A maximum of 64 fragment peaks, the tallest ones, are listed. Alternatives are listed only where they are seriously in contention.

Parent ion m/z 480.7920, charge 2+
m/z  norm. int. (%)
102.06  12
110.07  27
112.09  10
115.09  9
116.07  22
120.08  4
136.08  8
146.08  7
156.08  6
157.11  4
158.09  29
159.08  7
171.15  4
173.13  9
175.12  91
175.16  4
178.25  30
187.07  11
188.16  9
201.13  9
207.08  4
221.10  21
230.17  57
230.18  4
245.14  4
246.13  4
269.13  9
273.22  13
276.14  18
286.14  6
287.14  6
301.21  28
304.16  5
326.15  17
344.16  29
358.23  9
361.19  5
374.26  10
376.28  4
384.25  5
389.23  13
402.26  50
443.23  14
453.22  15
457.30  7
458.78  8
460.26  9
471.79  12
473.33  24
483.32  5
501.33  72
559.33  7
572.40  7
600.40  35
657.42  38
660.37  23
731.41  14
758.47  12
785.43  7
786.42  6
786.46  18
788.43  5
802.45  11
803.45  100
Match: (tmt)-ATVVGER
How sure: 99%
PTMs: a TMT 6/10/11-plex tag on the N-terminus
Elemental formula: C38[13C]4H74N11[15N]O13
Calculated monoisotopic mass: 959.5603 Da
Bonds covered: 6 of 6
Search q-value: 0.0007
Source protein: ABC transporter related (Dhaf_0340, B8G1N4)
Order not shown by the fragments: none
Fragment annotation: 175.12 [y1]; 304.16 [y2]; 361.19 [y3]; 460.26 [y4]; 559.33 [y5]; 660.37 [y6]; 301.21 [b1]; 402.26 [b2]; 501.33 [b3]; 600.40 [b4]; 657.42 [b5]; 786.46 [b6]; 157.11 [y1-H2O]; 158.09 [y1-NH3]; 287.14 [y2-NH3]; 344.16 [y3-NH3]; 443.23 [y4-NH3]; 384.25 [b2-H2O]; 483.32 [b3-H2O]; 273.22 [a1]; 374.26 [a2]; 473.33 [a3]; 572.40 [a4]; 758.47 [a6]; 471.79 [precursor-H2O 2+]; 159.08 [internal GE-CO]; 173.13 [internal TV-CO]; 187.07 [internal GE]; 201.13 [internal TV]; 286.14 [internal VGE]; 102.06 [imm E]; 112.09 [imm R-NH3]; 230.17 [tag ion]

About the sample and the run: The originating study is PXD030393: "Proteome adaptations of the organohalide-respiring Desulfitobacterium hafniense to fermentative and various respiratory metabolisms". The sample was prepared from Desulfitobacterium hafniense DCB-2. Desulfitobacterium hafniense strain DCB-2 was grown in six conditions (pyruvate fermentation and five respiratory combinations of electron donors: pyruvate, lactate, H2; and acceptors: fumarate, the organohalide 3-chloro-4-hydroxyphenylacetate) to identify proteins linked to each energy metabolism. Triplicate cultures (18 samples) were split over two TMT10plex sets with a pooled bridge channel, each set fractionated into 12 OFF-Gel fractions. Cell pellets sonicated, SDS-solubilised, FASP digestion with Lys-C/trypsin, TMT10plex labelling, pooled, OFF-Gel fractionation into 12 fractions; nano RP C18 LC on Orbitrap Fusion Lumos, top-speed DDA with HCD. Experimental condition: strain: DCB-2; material: cells; extract: OFF-Gel peptide fraction; fraction: 08. The proteins were cleaved with trypsin. The peptide ions were fragmented by HCD; the mass spectrometer was Orbitrap Fusion Lumos.